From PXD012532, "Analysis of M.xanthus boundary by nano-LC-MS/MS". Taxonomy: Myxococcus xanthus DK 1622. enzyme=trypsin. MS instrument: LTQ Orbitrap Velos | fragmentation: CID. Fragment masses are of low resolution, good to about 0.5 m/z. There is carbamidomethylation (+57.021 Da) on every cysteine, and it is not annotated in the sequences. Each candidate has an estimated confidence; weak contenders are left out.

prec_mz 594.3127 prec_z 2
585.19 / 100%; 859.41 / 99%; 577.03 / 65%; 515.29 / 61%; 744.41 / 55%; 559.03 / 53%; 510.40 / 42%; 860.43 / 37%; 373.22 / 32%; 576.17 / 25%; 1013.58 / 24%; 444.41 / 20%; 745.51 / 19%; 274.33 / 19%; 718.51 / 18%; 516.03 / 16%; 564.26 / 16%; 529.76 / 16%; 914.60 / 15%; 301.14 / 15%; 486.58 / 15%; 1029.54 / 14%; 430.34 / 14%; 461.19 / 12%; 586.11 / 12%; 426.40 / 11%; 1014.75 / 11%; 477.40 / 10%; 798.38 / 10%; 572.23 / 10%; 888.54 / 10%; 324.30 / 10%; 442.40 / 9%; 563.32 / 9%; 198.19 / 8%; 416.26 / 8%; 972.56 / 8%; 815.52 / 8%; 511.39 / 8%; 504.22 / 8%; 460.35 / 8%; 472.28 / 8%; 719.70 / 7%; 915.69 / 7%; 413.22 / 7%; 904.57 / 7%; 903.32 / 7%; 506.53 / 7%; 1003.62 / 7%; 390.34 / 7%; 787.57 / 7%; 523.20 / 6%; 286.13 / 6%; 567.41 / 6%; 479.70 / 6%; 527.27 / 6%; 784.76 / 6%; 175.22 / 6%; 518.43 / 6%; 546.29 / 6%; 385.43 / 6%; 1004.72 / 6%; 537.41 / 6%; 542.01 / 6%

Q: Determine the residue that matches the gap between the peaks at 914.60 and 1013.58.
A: Measured gap 98.98 versus residue mass 99.07: a match to valine (V).

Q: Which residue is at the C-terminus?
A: Arginine, symbol R.

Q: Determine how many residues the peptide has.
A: Residues: 11.

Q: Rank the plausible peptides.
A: ASGLDFSHVVR
Confidence: 99%

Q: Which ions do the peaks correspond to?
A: 175.22 -> y(1) | 198.19 -> b(3)-H2O | 274.33 -> y(2) | 301.14 -> a(4) | 373.22 -> y(3) | 416.26 -> a(5) | 426.40 -> b(5)-H2O | 430.34 -> y(7)²⁺ | 444.41 -> b(5) | 510.40 -> y(4) | 511.39 -> y(4) M+1 | 515.29 -> y(9)²⁺ | 559.03 -> y(10)²⁺ | 563.32 -> a(6) | 585.19 -> parent-H2O²⁺ | 744.41 -> y(6) | 745.51 -> y(6) M+1 | 815.52 -> b(8) | 859.41 -> y(7) | 860.43 -> y(7) M+1 | 914.60 -> b(9) | 915.69 -> b(9) M+1 | 972.56 -> y(8) | 1013.58 -> b(10) | 1014.75 -> b(10) M+1 | 1029.54 -> y(9)

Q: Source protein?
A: Protein DfrA (dfrA, O52178), residues 70 to 80; number of other genes with the same peptide: 2.